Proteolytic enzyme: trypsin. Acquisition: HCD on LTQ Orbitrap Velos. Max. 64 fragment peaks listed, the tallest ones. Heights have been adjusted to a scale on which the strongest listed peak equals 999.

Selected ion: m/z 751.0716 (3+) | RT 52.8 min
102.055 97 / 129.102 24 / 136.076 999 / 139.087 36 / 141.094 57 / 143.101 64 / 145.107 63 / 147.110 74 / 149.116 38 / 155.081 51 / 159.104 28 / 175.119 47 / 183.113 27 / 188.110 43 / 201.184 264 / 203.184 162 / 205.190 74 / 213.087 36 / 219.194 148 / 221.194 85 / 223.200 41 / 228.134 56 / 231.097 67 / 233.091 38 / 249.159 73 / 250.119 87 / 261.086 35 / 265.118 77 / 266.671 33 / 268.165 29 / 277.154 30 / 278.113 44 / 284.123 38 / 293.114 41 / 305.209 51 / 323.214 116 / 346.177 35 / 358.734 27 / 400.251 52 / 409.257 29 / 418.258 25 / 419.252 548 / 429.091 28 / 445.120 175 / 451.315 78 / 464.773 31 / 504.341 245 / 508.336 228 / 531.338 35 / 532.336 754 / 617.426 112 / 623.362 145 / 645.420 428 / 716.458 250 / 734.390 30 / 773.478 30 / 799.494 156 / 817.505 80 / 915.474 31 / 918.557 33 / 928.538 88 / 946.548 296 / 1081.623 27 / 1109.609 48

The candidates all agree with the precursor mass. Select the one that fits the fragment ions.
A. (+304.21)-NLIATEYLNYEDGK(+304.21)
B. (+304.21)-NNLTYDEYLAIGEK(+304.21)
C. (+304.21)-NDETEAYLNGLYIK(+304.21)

Which one? A, (+304.21)-NLIATEYLNYEDGK(+304.21).

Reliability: high, 99%
Marked peaks: 102.055 = immonium E | 136.076 = immonium Y | 213.087 = int(TE-H2O) | 228.134 = int(LN) | 231.097 = int(TE) | 249.159 = int(YL-CO) | 250.119 = int(NY-CO) | 265.118 = int(EY-CO) | 277.154 = int(YL) | 278.113 = int(NY) | 293.114 = int(EY) | 305.209 = cleaved tag | 419.252 = b1 | 451.315 = y1 | 504.341 = a2 | 508.336 = y2 | 532.336 = b2 | 617.426 = a3 | 623.362 = y3 | 645.420 = b3 | 716.458 = b4 | 734.390 = y4-H2O | 799.494 = b5-H2O | 817.505 = b5 | 915.474 = y5 | 918.557 = a6 | 928.538 = b6-H2O | 946.548 = b6 | 1081.623 = a7 | 1109.609 = b7